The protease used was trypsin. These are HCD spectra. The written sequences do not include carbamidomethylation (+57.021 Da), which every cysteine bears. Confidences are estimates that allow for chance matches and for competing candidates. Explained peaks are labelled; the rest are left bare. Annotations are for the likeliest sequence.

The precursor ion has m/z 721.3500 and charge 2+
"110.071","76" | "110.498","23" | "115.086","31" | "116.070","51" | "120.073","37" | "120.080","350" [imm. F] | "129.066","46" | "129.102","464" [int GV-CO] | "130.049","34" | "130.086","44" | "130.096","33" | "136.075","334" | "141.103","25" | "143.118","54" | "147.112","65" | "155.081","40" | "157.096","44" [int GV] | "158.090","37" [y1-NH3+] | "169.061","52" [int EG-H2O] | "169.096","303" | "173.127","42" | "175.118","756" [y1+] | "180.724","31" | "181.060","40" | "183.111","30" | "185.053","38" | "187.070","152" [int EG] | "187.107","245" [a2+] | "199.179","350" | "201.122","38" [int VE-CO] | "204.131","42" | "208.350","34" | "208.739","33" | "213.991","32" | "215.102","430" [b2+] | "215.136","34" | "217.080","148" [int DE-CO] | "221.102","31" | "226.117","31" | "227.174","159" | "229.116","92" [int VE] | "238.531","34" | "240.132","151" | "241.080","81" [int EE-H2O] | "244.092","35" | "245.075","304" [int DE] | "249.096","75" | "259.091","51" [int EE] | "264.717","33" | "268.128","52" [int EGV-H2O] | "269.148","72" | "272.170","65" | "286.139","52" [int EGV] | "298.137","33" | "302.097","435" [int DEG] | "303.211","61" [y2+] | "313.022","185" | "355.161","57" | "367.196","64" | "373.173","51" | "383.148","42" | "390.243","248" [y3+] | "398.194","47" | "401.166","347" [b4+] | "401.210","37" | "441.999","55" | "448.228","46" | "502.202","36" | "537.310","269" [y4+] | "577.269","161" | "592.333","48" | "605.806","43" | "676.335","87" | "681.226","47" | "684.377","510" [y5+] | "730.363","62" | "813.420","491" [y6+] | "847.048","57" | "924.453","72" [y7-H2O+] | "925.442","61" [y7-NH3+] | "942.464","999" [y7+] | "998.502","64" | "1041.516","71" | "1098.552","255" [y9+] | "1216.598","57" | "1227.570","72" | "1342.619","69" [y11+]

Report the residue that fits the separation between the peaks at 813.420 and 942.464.
It works out to 129.044, which fits glutamate (E) (residue mass 129.043).

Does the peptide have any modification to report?
No, none to report.

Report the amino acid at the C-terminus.
R, that is, arginine.

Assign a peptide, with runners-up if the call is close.
VDEGVEEFFSKR
How sure: firm
Runners-up: n/a

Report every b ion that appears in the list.
b2 and b4.

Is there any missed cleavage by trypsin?
Missed sites: 1, after K11.